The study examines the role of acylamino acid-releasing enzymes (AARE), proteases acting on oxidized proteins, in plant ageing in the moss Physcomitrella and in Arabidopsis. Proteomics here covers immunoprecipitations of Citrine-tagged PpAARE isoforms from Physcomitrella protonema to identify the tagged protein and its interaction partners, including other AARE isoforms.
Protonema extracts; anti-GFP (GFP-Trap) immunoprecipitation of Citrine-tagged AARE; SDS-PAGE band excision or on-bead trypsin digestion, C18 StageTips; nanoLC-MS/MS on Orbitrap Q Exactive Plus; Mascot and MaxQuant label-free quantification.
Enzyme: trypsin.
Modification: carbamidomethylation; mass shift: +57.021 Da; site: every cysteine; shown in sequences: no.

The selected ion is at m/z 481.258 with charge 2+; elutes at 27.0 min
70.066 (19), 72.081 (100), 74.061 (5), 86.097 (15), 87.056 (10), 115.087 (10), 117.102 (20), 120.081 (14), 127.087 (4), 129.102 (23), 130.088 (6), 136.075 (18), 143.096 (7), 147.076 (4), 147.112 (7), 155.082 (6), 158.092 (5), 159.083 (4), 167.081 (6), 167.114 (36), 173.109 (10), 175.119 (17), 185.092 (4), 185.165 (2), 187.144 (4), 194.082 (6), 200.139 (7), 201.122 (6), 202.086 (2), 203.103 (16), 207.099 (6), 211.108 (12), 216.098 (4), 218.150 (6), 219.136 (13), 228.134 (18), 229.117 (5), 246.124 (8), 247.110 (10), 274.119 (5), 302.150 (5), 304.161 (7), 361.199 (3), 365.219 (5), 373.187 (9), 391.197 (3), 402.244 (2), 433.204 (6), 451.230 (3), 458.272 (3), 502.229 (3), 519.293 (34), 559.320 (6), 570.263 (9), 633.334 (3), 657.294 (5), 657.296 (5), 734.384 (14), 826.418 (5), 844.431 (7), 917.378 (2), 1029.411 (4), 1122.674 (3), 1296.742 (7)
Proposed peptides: {"VQTNPGFAK": "almost certain"}
PTMs: none
Elemental formula: C43H68N12O13
Monoisotopic mass: 960.5029 Da
Bonds covered: 6 of 8
Observed mass: 960.501 Da
Assigned peaks: 70.066 = immonium P, 72.081 = immonium V, 74.061 = immonium T, 87.056 = immonium N, 120.081 = immonium F, 127.087 = int PG-CO, 129.102 = y(1)-H2O, 130.088 = y(1)-NH3, 147.112 = y(1), 155.082 = int PG, 200.139 = a(2), 201.122 = y(2)-NH3, 211.108 = b(2)-NH3, 216.098 = int TN, 218.150 = y(2), 228.134 = b(2), 302.150 = int PGF, 365.219 = y(3), 373.187 = int PGFA, 519.293 = y(5), 633.334 = y(6), 734.384 = y(7), 844.431 = y(8)-H2O